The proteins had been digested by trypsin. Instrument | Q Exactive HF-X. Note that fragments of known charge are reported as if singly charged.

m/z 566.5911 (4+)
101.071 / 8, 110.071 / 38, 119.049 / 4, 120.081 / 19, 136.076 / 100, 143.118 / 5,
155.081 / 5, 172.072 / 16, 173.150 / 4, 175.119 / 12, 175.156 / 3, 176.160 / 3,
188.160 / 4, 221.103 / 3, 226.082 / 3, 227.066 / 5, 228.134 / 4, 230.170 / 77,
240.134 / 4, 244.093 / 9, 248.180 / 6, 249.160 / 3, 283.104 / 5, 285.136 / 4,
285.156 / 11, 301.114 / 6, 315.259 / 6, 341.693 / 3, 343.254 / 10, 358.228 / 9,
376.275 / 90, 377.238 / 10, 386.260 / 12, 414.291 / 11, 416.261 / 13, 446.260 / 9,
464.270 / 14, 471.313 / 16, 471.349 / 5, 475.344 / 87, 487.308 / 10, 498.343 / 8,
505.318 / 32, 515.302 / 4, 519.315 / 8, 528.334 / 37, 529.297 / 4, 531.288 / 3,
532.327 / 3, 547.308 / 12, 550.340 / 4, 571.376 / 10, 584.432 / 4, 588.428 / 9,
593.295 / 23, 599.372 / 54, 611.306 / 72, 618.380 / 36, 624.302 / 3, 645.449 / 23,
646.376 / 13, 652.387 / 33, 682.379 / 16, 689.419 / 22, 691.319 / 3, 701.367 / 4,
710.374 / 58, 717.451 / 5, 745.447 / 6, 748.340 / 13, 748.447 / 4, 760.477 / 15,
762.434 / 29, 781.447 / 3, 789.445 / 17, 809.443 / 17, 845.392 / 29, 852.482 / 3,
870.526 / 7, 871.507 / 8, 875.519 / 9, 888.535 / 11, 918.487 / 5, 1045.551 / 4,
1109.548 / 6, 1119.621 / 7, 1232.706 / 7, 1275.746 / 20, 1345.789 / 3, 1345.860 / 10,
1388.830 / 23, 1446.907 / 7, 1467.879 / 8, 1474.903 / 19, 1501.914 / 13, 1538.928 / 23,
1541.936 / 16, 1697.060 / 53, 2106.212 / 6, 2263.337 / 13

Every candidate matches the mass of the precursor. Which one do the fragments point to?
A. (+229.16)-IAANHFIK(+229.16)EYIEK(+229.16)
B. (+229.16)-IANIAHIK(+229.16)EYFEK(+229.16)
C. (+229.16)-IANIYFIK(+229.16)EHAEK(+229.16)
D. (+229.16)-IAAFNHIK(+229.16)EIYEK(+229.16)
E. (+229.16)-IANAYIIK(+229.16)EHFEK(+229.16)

E ((+229.16)-IANAYIIK(+229.16)EHFEK(+229.16)). Matched b and y ion counts: 5 for A, 6 for B, 5 for C, 4 for D and 16 for E.

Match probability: 0.99
Fragment assignments: 110.071 Imm-H; 120.081 Imm-F; 136.076 Imm-Y; 230.170 whole tag; 315.259 a1+; 343.254 b1+; 376.275 y1+; 414.291 b2+; 487.308 y2-H2O+; 505.318 y2+; 528.334 b3+; 571.376 a4+; 584.432 internal-IIK(+229.16); 599.372 b4+; 652.387 y3+; 762.434 b5+; 789.445 y4+; 871.507 b11-NH3++; 875.519 b6+; 918.487 y5+; 1275.746 y6+; 1345.860 b8+; 1388.830 y7+; 1446.907 a9+; 1474.903 b9+; 1501.914 y8+; 2263.337 precursor+